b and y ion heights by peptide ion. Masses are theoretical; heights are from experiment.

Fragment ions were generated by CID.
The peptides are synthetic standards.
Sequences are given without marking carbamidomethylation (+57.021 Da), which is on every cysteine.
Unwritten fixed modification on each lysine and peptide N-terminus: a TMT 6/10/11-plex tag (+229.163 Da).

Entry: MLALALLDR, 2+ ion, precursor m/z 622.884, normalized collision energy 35
1070.648[100] = b8
729.453[92] = b5
842.537[71] = b6
884.556[63] = y8
545.332[47] = b3
658.416[47] = b4
361.211[46] = b1
771.472[46] = y7
474.295[37] = b2
700.435[24] = y6
955.621[23] = b7
587.351[21] = y5
386.240[10] = y7(2+)
516.314[10] = y4
175.119[6] = y1
403.230[6] = y3
290.146[4] = y2

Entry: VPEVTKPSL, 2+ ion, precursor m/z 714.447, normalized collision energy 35
1099.656[100] = y8
329.239[44] = b1
556.858[22] = b6(2+)
873.561[8] = y6
555.334[7] = b3
648.900[7] = b8(2+)
550.332[6] = y8(2+)
774.492[6] = y5
654.402[4] = b4
673.445[4] = y4
316.187[3] = y3
755.450[2] = b5
1002.603[2] = y7
1112.708[2] = b6

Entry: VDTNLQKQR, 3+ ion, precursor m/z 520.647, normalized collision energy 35
558.838[100] = y7(2+)
444.266[68] = b2
693.411[49] = b8(2+)
629.382[30] = b7(2+)
659.356[26] = b4
616.351[25] = y8(2+)
175.119[12] = y1
660.435[12] = y3
772.440[9] = b5
329.239[8] = b1
451.293[8] = y5(2+)
545.313[6] = b3
508.314[5] = y6(2+)
303.178[3] = y2
330.721[3] = y3(2+)
394.751[3] = y4(2+)
900.499[3] = b6
788.494[2] = y4
901.578[2] = y5
1231.696[1] = y8

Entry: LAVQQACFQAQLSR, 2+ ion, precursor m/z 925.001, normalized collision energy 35
1336.643[100] = y11
414.291[89] = b2
1080.526[85] = y9
1506.748[84] = y13
1208.584[74] = y10
513.360[70] = b3
769.477[63] = b5
641.418[59] = b4
1435.711[58] = y12
343.254[56] = b1
1009.488[56] = y8
840.514[54] = b6
1275.672[34] = b9
1000.545[33] = b7
849.458[29] = y7
574.331[22] = y5
1147.613[20] = b8
1346.709[20] = b10
702.389[18] = y6
1474.767[17] = b11
1674.884[13] = b13
503.294[10] = y4
375.235[8] = y3
1587.851[7] = b12
262.151[1] = y2
425.233[1] = y7(2+)
540.766[1] = y9(2+)
753.878[1] = y13(2+)

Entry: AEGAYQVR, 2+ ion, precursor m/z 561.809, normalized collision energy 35
849.430[100] = b6
693.368[78] = y6
721.372[60] = b5
948.499[49] = b7
430.250[48] = b2
822.410[44] = y7
487.271[42] = b3
301.207[22] = b1
402.246[20] = y3
175.119[16] = y1
274.187[8] = y2
636.346[8] = y5
347.188[6] = y6(2+)
411.709[3] = y7(2+)
565.309[1] = y4

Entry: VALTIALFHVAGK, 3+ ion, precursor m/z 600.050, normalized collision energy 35
504.334[100] = y3
647.908[66] = b10(2+)
433.297[34] = y2
683.426[31] = b11(2+)
1058.681[28] = b8
911.613[24] = b7
798.529[21] = b6
740.462[17] = y5
376.276[14] = y1
370.734[10] = y5(2+)
400.276[7] = b2
711.937[7] = b12(2+)
727.492[7] = b5
444.269[3] = y6(2+)
603.403[3] = y4
614.407[3] = b4
735.456[3] = y12(2+)
887.530[3] = y6

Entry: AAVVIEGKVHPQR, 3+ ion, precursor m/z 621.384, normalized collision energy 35
525.822[100] = y7(2+)
731.961[66] = b10(2+)
844.517[45] = b12(2+)
663.431[43] = b9(2+)
781.472[38] = y12(2+)
400.230[35] = y3
812.508[33] = b6
570.381[28] = b4
745.954[19] = y11(2+)
471.313[18] = b3
537.289[16] = y4
613.897[16] = b8(2+)
372.244[13] = b2
646.885[11] = y9(2+)
696.420[11] = y10(2+)
301.207[10] = b1
590.343[10] = y8(2+)
683.465[10] = b5
636.358[9] = y5
780.487[8] = b11(2+)
1050.637[6] = y7
497.311[3] = y6(2+)
1179.680[2] = y8
1292.764[2] = y9
175.119[1] = y1
303.178[1] = y2
869.529[1] = b7
1325.856[1] = b9

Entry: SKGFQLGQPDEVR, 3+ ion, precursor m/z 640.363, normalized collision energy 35
758.930[100] = b10(2+)
652.890[77] = b8(2+)
823.451[67] = b11(2+)
503.808[48] = b5(2+)
274.187[43] = y2
403.230[31] = y3
560.350[27] = b6(2+)
615.310[26] = y5
800.390[26] = y7
588.861[23] = b7(2+)
872.985[21] = b12(2+)
439.779[11] = b4(2+)
743.368[9] = y6
913.474[9] = y8
801.944[6] = y12(2+)
623.315[4] = y11(2+)
1041.532[4] = y9
366.244[3] = b3(2+)
701.416[3] = b9(2+)
1006.609[3] = b5
1304.773[3] = b8
337.734[2] = b2(2+)
518.257[2] = y4
878.550[2] = b4
1176.714[2] = b7
317.202[1] = b1
457.241[1] = y8(2+)
521.270[1] = y9(2+)
674.460[1] = b2
1119.693[1] = b6
1245.622[1] = y11

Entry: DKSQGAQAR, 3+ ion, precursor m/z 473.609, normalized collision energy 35
459.276[100] = b4(2+)
587.335[67] = b7(2+)
175.119[41] = y1
445.252[41] = y4
537.815[41] = y8(2+)
622.854[38] = b8(2+)
630.332[38] = y6
395.247[30] = b3(2+)
359.186[25] = y7(2+)
487.787[25] = b5(2+)
523.306[22] = b6(2+)
345.197[21] = b1
351.731[16] = b2(2+)
315.670[15] = y6(2+)
717.364[14] = y7
789.487[14] = b3
246.156[12] = y2
502.273[11] = y5
702.455[7] = b2
187.611[4] = y3(2+)
223.130[4] = y4(2+)
251.640[4] = y5(2+)

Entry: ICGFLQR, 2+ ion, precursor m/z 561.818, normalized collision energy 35
707.375[100] = b4
780.382[96] = y6
820.459[87] = b5
948.517[83] = b6
343.254[46] = b1
175.119[30] = y1
503.285[25] = b2
620.352[24] = y5
416.262[6] = y3
303.178[4] = y2

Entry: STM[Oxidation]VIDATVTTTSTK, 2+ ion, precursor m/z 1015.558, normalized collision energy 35
1138.652[100] = y9
892.465[63] = b6
867.498[54] = y6
963.502[42] = b7
1253.679[37] = y10
966.567[27] = y7
1067.615[27] = y8
766.451[26] = y5
1366.763[26] = y11
665.403[24] = y4
564.355[20] = y3
777.438[17] = b5
565.285[16] = b3
376.276[15] = y1
664.354[15] = b4
1064.550[11] = b8
477.323[9] = y2
1465.831[9] = y12
1466.761[9] = b12
1163.618[8] = b9
418.250[6] = b2
1264.666[3] = b10
317.202[2] = b1
483.787[2] = y7(2+)
1365.713[2] = b11
1612.866[2] = y13
1713.914[2] = y14
733.419[1] = y12(2+)

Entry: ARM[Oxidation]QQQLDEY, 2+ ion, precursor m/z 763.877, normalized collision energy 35
732.402[100] = b4
608.819[55] = b8(2+)
673.340[23] = b9(2+)
494.763[4] = b6(2+)
551.305[4] = b7(2+)

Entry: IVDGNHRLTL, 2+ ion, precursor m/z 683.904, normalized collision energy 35
557.350[100] = b3
810.458[95] = y7
1024.553[20] = y9
618.357[17] = b9(2+)
343.254[16] = b1
502.335[14] = y4
511.291[13] = b7(2+)
925.485[10] = y8
567.833[9] = b8(2+)
442.323[8] = b2
728.414[7] = b5
639.394[6] = y5
865.473[4] = b6
433.240[2] = b6(2+)
614.371[1] = b4
753.437[1] = y6

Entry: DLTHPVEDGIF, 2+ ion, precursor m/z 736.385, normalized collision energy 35
597.304[100] = b9(2+)
653.846[35] = b10(2+)
696.388[31] = b4
568.793[17] = b8(2+)
511.279[15] = b7(2+)
776.383[13] = y7
446.758[10] = b6(2+)
892.509[9] = b6
559.329[8] = b3
345.197[2] = b1
397.224[2] = b5(2+)
679.330[2] = y6
1021.552[2] = b7
458.281[1] = b2
580.261[1] = y5
913.441[1] = y8